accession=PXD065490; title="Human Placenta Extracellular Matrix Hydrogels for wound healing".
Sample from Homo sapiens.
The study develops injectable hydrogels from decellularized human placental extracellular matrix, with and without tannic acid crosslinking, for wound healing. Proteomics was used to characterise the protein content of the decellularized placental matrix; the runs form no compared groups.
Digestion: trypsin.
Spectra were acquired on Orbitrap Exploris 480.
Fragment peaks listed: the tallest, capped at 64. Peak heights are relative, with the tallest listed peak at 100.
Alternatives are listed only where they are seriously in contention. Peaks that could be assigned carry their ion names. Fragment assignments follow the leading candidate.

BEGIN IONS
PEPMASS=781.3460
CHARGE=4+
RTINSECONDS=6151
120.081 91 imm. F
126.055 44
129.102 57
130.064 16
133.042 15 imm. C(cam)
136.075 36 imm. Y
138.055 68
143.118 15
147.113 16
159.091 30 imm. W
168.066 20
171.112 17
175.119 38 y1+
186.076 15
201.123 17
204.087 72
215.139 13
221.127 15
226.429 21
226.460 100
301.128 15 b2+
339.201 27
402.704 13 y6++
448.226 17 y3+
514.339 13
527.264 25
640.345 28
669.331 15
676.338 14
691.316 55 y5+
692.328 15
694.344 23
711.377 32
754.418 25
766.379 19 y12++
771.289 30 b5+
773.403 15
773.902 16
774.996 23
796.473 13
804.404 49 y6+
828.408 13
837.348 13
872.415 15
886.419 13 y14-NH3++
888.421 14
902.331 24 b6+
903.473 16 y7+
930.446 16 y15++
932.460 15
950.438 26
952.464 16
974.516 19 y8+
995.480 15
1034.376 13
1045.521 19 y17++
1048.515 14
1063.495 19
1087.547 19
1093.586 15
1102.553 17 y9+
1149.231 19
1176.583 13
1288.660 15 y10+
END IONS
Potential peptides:
1. HYYFC(+57.02)MMTEAEQDKWQAVLQDC(+57.02)IR [99%]
Mods: carbamidomethylation on C5 and carbamidomethylation on C22; Chemical formula: C136H200N36O41S4; Explained intensity: 35%; Taxon: Homo sapiens; Neutral mass: 3121.355 Da